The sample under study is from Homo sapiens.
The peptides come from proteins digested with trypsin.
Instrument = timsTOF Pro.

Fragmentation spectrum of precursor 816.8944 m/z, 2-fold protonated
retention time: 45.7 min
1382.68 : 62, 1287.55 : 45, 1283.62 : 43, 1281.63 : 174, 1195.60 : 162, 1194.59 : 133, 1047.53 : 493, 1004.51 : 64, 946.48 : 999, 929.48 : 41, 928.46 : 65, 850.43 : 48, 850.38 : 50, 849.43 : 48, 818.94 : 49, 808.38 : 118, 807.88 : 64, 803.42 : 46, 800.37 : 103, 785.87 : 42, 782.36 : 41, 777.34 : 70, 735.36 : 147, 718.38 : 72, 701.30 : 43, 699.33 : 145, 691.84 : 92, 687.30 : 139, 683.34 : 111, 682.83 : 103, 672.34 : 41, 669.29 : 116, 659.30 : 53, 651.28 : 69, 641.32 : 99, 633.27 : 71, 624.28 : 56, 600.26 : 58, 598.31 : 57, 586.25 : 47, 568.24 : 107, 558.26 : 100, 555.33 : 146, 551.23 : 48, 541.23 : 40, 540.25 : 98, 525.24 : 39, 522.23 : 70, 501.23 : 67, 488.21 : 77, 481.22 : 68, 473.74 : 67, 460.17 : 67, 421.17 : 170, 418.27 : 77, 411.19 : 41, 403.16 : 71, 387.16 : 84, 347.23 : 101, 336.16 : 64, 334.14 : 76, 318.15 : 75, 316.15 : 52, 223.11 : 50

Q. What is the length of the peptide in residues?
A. 14 residues in total.

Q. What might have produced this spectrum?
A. YSTSFTPMYHAVTK [0.99]

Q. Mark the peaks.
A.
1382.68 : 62 y12, 1287.55 : 45 n/a, 1283.62 : 43 n/a, 1281.63 : 174 y11, 1195.60 : 162 y10 isotope, 1194.59 : 133 y10, 1047.53 : 493 y9, 1004.51 : 64 n/a, 946.48 : 999 y8, 929.48 : 41 n/a, 928.46 : 65 y8-H2O, 850.43 : 48 y7 isotope, 850.38 : 50 n/a, 849.43 : 48 y7, 818.94 : 49 n/a, 808.38 : 118 precursor-NH3 2+, 807.88 : 64 precursor-H2O 2+, 803.42 : 46 n/a, 800.37 : 103 n/a, 785.87 : 42 n/a, 782.36 : 41 n/a, 777.34 : 70 n/a, 735.36 : 147 y13 2+, 718.38 : 72 y6, 701.30 : 43 n/a, 699.33 : 145 PMYHAV internal, 691.84 : 92 y12 2+, 687.30 : 139 b6, 683.34 : 111 y12-NH3 2+, 682.83 : 103 y12-H2O 2+, 672.34 : 41 n/a, 669.29 : 116 b6-H2O, 659.30 : 53 a6, 651.28 : 69 n/a, 641.32 : 99 y11 2+, 633.27 : 71 n/a, 624.28 : 56 n/a, 600.26 : 58 PMYHA internal, 598.31 : 57 n/a, 586.25 : 47 b5, 568.24 : 107 b5-H2O, 558.26 : 100 n/a, 555.33 : 146 y5, 551.23 : 48 n/a, 541.23 : 40 n/a, 540.25 : 98 n/a, 525.24 : 39 n/a, 522.23 : 70 n/a, 501.23 : 67 n/a, 488.21 : 77 n/a, 481.22 : 68 n/a, 473.74 : 67 y8 2+, 460.17 : 67 n/a, 421.17 : 170 b4-H2O, 418.27 : 77 y4, 411.19 : 41 n/a, 403.16 : 71 n/a, 387.16 : 84 n/a, 347.23 : 101 y3, 336.16 : 64 n/a, 334.14 : 76 b3-H2O, 318.15 : 75 n/a, 316.15 : 52 n/a, 223.11 : 50 a2

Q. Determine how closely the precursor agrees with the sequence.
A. From the calculated m/z, 816.8900, an error of +5.4 ppm follows.

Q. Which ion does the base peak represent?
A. m/z 946.48 is assigned as y8, that is, the last 8 residues (PMYHAVTK), charge 1+.